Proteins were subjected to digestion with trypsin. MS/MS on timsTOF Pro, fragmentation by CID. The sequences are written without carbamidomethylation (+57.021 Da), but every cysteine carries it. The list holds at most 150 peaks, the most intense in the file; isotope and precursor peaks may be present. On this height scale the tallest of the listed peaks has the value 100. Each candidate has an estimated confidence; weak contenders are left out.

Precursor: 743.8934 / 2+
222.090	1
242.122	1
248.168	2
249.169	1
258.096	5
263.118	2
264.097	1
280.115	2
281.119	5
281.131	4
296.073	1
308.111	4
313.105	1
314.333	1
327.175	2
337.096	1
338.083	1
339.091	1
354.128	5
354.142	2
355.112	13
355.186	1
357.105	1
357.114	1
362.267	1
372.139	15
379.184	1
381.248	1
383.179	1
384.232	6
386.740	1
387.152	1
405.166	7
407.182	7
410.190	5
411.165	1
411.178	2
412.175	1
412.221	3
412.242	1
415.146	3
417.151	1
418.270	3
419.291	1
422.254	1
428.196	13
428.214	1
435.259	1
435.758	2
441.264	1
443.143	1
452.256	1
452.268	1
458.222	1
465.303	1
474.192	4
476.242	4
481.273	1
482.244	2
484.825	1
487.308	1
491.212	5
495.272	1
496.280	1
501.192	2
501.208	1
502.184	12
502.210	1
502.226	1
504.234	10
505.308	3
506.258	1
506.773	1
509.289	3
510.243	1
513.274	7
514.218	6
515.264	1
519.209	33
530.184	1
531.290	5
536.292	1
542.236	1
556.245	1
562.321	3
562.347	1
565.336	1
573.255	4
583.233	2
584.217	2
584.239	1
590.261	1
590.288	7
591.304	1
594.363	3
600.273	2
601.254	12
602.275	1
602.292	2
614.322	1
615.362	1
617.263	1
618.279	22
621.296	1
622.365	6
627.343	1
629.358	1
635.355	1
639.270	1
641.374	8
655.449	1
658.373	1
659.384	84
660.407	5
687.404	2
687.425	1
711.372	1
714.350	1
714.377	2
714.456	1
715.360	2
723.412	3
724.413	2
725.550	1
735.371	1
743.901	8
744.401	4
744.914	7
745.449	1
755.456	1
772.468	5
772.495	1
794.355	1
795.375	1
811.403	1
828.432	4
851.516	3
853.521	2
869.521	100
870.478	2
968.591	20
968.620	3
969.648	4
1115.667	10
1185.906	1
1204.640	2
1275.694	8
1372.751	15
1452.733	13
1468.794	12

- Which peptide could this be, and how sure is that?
  NPCFVPIPGSGLTK - almost certain

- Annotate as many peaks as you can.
  y_2 248.168 | y_4 418.270 | y_5 505.308 | y_6 562.321 | y_7 659.384 | y_8 772.468 | y_8^2 386.740 | y_9 869.521 | y_9^2 435.259 | y_10 968.591 | y_11 1115.667 | y_12 1275.694 | y_13 1372.751 | b_3 372.139 | b_4 519.209 | b_5 618.279 | y_7-18 641.374 | y_9-18 851.516 | b_3-18 354.128 | b_3-17 355.112 | b_4-18 501.192 | b_4-17 502.184 | b_5-18 600.273 | b_5-17 601.254 | a_4 491.212 | a_5 590.288 | prec^2 743.901 | internal PC 258.096 | internal CF-28 280.115 | internal CF 308.111 | internal PCF 405.166 | internal CFV 407.182 | internal PIPGS 452.256 | internal PCFV 504.234 | internal PGSGLT 513.274 | internal PCFVPI 714.377 | prec^2 iso1 744.401

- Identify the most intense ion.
  The peak at m/z 869.521 belongs to y_9, i.e. the last 9 residues (PIPGSGLTK), charge 1+.